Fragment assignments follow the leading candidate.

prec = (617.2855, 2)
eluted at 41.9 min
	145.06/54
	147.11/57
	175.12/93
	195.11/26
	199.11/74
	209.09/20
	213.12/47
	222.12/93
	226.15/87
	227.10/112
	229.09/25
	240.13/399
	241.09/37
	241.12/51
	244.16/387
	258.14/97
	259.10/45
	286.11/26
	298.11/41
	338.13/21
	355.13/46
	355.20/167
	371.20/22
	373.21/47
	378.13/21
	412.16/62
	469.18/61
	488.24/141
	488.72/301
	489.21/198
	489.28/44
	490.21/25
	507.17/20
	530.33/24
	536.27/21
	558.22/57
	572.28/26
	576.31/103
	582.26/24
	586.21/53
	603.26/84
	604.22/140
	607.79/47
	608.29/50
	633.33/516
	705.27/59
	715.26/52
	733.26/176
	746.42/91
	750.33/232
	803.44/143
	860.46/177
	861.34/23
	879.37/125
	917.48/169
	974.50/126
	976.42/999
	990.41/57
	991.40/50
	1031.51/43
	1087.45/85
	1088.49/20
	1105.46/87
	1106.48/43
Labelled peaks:
147.11 y1
244.16 y2
373.21 y3
488.24 y4
603.26 y5
750.33 y6
879.37 y7
976.42 y8
488.72 y8++
1105.46 y9
258.14 b2
355.20 b3
990.41 b8
1087.45 b9
226.15 y2-H2O
240.13 b2-H2O
241.12 b2-NH3
199.11 int. EP-CO
209.09 int. EP-H2O
227.10 int. EP
378.13 int. FDD
507.17 int. EFDD
604.22 int. PEFDD
733.26 int. PEFDDE
Candidates:
#1 KEPEFDDEPK | high, 99%
Modifications: none
Elemental formula: C54H80N12O21
Theoretical neutral mass: 1232.5561 Da
Bonds covered: 9 of 9
Precursor neutral mass: 1232.556 Da

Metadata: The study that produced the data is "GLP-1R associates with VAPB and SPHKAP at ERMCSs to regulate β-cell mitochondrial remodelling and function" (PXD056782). Taxon: Rattus norvegicus. The study asks how the activated GLP-1 receptor in pancreatic beta cells links to mitochondrial remodelling. Anti-FLAG co-immunoprecipitates from rat INS-1 832/3 cells stably expressing SNAP/FLAG-tagged human GLP-1R were analysed by label-free LC-MS/MS to define receptor interactors under vehicle versus brief agonist stimulation. Digested with trypsin. Acquisition details: instrument Q Exactive, fragmentation HCD.